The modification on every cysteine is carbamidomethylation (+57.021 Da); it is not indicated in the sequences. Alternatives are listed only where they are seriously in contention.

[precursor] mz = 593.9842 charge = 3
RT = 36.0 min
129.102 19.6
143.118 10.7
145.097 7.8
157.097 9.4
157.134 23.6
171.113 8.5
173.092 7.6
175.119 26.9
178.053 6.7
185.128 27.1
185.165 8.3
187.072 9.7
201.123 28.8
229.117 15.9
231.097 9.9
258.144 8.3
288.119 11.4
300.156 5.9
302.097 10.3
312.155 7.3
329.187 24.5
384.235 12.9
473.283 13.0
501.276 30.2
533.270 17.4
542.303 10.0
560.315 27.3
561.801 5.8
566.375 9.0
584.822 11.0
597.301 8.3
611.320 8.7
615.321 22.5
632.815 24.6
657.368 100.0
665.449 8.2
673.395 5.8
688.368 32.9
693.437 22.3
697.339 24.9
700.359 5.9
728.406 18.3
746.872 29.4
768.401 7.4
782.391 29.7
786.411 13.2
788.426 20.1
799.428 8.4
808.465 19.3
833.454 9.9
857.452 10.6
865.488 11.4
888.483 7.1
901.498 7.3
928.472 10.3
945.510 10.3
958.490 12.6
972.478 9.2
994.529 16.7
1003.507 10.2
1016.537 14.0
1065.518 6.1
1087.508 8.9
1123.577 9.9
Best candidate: QRVPLVDGEEPSGLQR (98%)
Mods: none; Formula: C75H126N24O26; Error: +1.8 ppm; Share of listed intensity explained: 36%; Taxon: Amycolatopsis mediterranei; Neutral mass: 1778.931 Da; Residues whose order the peaks leave open: Q1-V3, P4-V6, G13-Q15
Explained peaks: 175.12: y1, 473.28: y4, 560.32: y5, 657.37: y6, 329.19: y6(2+), 786.41: y7, 972.48: y9, 1087.51: y10, 384.24: b3, 693.44: b6, 808.47: b7, 865.49: b8, 994.53: b9, 1123.58: b10, 542.30: y5-H2O, 768.40: y7-H2O, 665.45: a6, 258.14: int SGL, 302.10: int DGE

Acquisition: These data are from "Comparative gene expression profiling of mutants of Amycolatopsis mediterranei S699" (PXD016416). The analysed material came from Amycolatopsis mediterranei S699. Sample details: material: cells. Proteins were proteolysed with trypsin. Spectra from Q Exactive.